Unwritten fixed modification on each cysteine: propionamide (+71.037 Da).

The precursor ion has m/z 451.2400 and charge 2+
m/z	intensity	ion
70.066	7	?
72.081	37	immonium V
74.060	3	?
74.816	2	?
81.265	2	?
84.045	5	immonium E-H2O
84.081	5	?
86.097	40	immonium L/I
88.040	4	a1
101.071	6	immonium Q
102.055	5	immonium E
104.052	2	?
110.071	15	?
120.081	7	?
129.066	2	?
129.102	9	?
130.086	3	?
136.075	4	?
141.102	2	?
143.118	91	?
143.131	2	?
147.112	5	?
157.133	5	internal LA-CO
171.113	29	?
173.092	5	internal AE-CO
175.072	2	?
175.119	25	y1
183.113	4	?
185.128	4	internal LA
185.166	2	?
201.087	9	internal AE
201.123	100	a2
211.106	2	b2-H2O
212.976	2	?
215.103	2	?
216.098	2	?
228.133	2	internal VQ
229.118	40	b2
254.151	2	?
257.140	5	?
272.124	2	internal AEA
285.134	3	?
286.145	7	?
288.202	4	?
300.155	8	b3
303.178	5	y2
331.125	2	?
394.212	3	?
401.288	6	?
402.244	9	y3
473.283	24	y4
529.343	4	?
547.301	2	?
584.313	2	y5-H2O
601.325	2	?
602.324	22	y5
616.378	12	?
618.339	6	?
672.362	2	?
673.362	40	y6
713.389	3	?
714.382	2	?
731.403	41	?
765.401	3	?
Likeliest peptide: DLAEAVQR
Confidence: 0.99
Elemental formula: C37H64N12O14
Calculated mass: 900.4665 Da
Backbone bonds with an ion: 6 of 7
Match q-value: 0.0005
Probable co-eluting peptide: AVDSQILR, charge 2, m/z 451.26; its peaks: b2 171.113, y2 288.202, y3 401.288, y4 529.343, y5 616.378, y6 731.403

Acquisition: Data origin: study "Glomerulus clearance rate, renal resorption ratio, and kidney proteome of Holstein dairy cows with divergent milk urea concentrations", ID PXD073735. The analysed material came from Bos taurus. Digestion of the proteins employed trypsin. Analysis was carried out on Q Exactive HF.